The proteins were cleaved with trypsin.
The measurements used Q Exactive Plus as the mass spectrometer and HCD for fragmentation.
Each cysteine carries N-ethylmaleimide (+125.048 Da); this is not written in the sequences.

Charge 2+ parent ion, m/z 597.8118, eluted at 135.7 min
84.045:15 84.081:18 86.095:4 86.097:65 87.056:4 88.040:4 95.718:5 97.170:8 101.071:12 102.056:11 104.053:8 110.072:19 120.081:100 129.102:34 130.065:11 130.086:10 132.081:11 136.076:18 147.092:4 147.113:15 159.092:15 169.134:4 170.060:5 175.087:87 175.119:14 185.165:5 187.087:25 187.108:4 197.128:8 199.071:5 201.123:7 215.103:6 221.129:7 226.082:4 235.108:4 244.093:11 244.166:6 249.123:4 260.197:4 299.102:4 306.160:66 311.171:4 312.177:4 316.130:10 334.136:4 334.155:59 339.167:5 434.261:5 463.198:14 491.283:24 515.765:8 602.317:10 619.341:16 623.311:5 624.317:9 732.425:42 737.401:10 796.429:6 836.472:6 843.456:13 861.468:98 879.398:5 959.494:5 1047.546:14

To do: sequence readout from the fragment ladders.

The 2+ precursor ion, m/z 597.8118, has neutral mass 1193.609 Da.

y series read C-terminus first; origin at water plus a proton (19.018):
y1 147.113: +128.095 = K
y2 260.197: +113.084 = L/I
y4 434.261: +174.064 = a mass that would fit S + S
y5 491.283: +57.022 = G
y6 619.341: +128.058 = Q
y7 732.425: +113.084 = L/I
y8 861.468: +129.043 = E
y9 1047.546: +186.078 = W
What remains between the final y ion and the whole peptide (MH+)? 147.07 = F

From a start of one proton (1.007), the b ions read from the N-terminal end:
b2 334.155: +333.148 = a gap that fits F + W (order open)
b3 463.198: +129.043 = E

From these steps alone: FWELQG[174.064]LK. Leu and Ile weigh the same, so both are written L.

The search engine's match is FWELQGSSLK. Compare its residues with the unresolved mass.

174.064: SS, 174.064 by calculation
Its calculated mass is 1193.608 Da, and the precursor gives 1193.609.

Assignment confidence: high, 99%
Ion assignments: 147.113 = y1; 260.197 = y2; 434.261 = y4; 491.283 = y5; 619.341 = y6; 732.425 = y7; 861.468 = y8; 1047.546 = y9; 334.155 = b2; 463.198 = b3; 129.102 = y1-H2O; 130.086 = y1-NH3; 602.317 = y6-NH3; 843.456 = y8-H2O; 515.765 = y9-NH3(2+); 306.160 = a2; 201.123 = int. SL; 316.130 = int. WE; 84.045 = Imm-E-H2O; 84.081 = Imm-K-NH3; 86.097 = Imm-L/I; 101.071 = Imm-Q; 102.056 = Imm-E; 120.081 = Imm-F; 159.092 = Imm-W